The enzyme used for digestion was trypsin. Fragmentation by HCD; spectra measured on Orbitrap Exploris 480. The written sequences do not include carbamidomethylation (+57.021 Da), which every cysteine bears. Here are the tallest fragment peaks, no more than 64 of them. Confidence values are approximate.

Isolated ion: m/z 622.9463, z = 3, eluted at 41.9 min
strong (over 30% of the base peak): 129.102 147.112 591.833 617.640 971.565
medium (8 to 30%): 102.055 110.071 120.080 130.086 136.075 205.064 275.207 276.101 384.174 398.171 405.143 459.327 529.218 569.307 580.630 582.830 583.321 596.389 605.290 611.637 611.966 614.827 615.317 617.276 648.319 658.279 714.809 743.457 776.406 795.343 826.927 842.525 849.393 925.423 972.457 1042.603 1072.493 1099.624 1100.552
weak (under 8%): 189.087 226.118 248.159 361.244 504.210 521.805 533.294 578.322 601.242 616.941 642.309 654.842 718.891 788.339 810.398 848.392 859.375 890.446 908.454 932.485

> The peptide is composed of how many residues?
Residues: 15.

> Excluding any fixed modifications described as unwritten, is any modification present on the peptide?
Negative.

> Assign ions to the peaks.
147.112 = y1 +K; 810.398 = y7; 925.423 = y8 +D; 1072.493 = y9 +F; 658.279 = b5; 795.343 = b6 +H; 398.171 = b6++; 529.218 = b8++ +FD; 601.242 = b10++ +GS; 714.809 = b12++ +IN; 129.102 = y1-H2O; 130.086 = y1-NH3; 102.055 = a1; 616.941 = p-H2O+++; 617.276 = p-NH3+++; 110.071 = immonium H; 120.080 = immonium F; 136.075 = immonium Y

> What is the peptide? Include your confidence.
1. ERDEQHFDGSINYEK - confident
Probable co-eluting peptide: M[Oxidation]GAEVFHALKK/2 at m/z 623.83, with 205.064 = b2; 275.207 = y2; 276.101 = b3; 405.143 = b4; 459.327 = y4; 504.210 = b5; 596.389 = y5; 743.457 = y6; 788.339 = b7; 842.525 = y7; 859.375 = b8; 971.565 = y8; 972.457 = b9; 1042.603 = y9; 1099.624 = y10; 1100.552 = b10